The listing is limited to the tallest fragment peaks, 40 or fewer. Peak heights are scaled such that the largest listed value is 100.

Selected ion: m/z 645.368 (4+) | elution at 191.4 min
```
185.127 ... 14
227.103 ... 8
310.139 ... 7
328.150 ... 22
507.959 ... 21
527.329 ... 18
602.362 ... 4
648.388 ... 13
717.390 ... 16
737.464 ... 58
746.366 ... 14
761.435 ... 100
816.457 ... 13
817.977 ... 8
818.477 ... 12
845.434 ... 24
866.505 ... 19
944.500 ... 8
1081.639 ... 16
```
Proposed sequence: LAAPTEYVVLPETISKEPLGPVVR (0.90)
PTMs: none
Elemental formula: C119H196N28O35
Calculated monoisotopic mass: 2577.4418 Da
Intensity explained: 92%
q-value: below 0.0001
Source protein: Amino-acid ABC transporter-binding protein YhdW (yhdW, Q88NB5)
Protein positions: 210-233
Protein's organism: Pseudomonas putida
Observed mass: 2577.443 Da
Interpreted peaks:
527.329 → y5
737.464 → y7
866.505 → y8
1081.639 → y10
648.388 → y12++
761.435 → y14++
507.959 → y14+++
817.977 → y15++
185.127 → b2
746.366 → b7
845.434 → b8
944.500 → b9
227.103 → internal PE
310.139 → internal PTE-H2O
328.150 → internal PTE
818.477 → y15++ isotope

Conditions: organism=Pseudomonas putida KT2440. Sample conditions: strain: PaW85 (KT2440 isogenic); material: whole cells; genotype: wild type; medium: M9 glucose + casamino acids; time: mid-log phase. The proteins were cleaved with trypsin. Instrument used: LTQ Orbitrap XL.